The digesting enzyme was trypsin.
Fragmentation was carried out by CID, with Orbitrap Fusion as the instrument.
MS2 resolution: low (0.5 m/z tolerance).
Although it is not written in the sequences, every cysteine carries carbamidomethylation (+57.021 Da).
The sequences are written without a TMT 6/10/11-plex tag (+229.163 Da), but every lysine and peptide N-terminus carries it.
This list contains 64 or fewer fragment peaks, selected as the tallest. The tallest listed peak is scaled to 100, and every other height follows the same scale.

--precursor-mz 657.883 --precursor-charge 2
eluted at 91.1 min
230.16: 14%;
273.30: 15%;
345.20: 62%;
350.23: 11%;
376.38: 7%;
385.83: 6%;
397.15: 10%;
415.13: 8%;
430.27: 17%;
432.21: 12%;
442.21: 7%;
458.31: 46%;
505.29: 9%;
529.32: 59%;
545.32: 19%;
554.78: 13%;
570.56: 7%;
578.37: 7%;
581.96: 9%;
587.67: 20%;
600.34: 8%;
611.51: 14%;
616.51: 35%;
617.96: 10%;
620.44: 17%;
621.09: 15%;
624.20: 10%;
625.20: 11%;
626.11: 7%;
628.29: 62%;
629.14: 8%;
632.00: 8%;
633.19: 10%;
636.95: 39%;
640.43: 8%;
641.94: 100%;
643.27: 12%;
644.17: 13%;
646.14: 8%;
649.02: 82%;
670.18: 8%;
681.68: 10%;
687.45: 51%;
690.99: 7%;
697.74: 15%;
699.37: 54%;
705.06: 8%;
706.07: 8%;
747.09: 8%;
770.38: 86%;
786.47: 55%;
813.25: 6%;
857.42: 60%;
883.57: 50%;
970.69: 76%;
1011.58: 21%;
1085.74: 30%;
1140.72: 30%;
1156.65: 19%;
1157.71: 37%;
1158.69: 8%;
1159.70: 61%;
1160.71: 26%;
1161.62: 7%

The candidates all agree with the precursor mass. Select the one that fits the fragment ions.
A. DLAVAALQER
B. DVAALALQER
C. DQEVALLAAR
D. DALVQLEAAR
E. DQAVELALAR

A, peptide DLAVAALQER. How many b and y ions match? 16 for A, 10 for B, 4 for C, 7 for D and 6 for E.

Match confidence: very strong
Ion assignments: b6+ 770.38, p-H2O++ 649.02, y9+ 970.69, b4+ 628.29, b1+ 345.20, y8+ 857.42, b3+ 529.32, y7+ 786.47, b5+ 699.37, y6+ 687.45, b7+ 883.57, b2+ 458.31, y5+ 616.51, b9+ 1140.72, b8+ 1011.58, y4+ 545.32, a2+ 430.27, y3+ 432.21, a4+ 600.34, b4+ iso1 629.14, y3-NH3+ 415.13